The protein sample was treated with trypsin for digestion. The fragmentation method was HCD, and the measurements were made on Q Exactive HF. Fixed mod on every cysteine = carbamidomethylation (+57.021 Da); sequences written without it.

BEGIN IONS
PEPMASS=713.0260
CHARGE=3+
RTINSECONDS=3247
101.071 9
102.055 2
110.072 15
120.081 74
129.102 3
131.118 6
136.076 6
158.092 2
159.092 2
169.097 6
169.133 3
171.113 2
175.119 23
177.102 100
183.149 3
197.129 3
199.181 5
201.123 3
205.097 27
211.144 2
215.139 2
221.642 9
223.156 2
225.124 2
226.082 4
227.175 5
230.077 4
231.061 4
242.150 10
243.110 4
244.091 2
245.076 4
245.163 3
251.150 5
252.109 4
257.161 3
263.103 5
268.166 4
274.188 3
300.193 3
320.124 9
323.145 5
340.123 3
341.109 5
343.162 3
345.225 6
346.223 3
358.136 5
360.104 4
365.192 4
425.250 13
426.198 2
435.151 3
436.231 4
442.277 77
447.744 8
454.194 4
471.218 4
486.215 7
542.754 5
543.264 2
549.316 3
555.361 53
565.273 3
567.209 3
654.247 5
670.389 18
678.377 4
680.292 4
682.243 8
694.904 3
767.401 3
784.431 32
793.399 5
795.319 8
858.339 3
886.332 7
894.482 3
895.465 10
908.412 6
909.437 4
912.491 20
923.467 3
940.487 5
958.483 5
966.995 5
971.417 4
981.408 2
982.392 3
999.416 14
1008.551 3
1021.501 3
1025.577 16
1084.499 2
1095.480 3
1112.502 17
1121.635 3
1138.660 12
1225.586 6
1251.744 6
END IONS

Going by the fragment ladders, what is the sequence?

Precursor neutral mass is 2136.056 Da (m/z 713.0260, charge state 3+).

y series, read from the C-terminus, starting from water plus a proton (19.018):
y1 175.119: +156.101 = R
y2 274.188: +99.069 = V
y3 345.225: +71.037 = A
y4 442.277: +97.052 = P
y5 555.361: +113.084 = L/I
y6 670.389: +115.028 = D
y7 784.431: +114.042 = N
y8 912.491: +128.060 = Q
y9 1025.577: +113.086 = L/I
y10 1138.660: +113.083 = L/I
y11 1251.744: +113.084 = L/I
Going from the last y ion to the whole peptide (MH+): 885.32 = a gap (residues unknown)

b series, N-terminal residue first, counted from a proton (1.007):
b2 205.097: +204.090 = perhaps F + G (order unknown)
b3 320.124: +115.027 = D
b4 435.151: +115.027 = D
b? 886.332: +451.181 = a gap (residues unknown)
b? 999.416: +113.084 = L/I
b? 1112.502: +113.086 = L/I
b? 1225.586: +113.084 = L/I

Result: <204.090>DD<451.181>LLLQNDLPAVR, incomplete where a mass is shown. Any L could be I.

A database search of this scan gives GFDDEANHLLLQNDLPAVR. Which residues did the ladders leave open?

204.090 Da is GF, whose residues add up to 204.090.
451.181 Da is EANH, whose residues add up to 451.182.
The whole peptide comes to 2136.060 Da, against 2136.056 measured.

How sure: very high, 99%
What each peak is: 101.07 immonium Q | 102.06 immonium E | 110.07 immonium H | 120.08 immonium F | 158.09 y1-17 | 169.10 int PA | 171.11 int AV | 175.12 y1 | 177.10 a2 | 183.15 int LP-28 | 199.18 int LL-28 | 205.10 b2 | 211.14 int LP | 221.64 y4(2+) | 223.16 int HL-28 | 227.18 int LL | 230.08 int ND | 231.06 int DD | 242.15 int LQ | 243.11 int QN | 245.08 int DE | 251.15 int HL | 252.11 int NH | 257.16 y2-17 | 263.10 int FD | 268.17 int PAV | 274.19 y2 | 320.12 b3 | 323.15 int ANH | 343.16 int NDL | 345.23 y3 | 358.14 int QND | 360.10 int DDE | 365.19 int NHL | 425.25 y4-17 | 435.15 b4 | 436.23 int ANHL | 442.28 y4 | 447.74 y8-18(2+) | 471.22 int LQND | 555.36 y5 | 670.39 y6 | 694.90 y12(2+) | 767.40 y7-17 | 784.43 y7 | 858.34 a8 | 886.33 b8 | 894.48 y8-18 | 895.47 y8-17 | 912.49 y8 | 958.48 y17-17(2+) | 967.00 y17(2+) | 971.42 a9 | 981.41 b9-18 | 982.39 b9-17 | 999.42 b9 | 1008.55 y9-17 | 1025.58 y9 | 1084.50 a10 | 1095.48 b10-17 | 1112.50 b10 | 1121.64 y10-17 | 1138.66 y10 | 1225.59 b11 | 1251.74 y11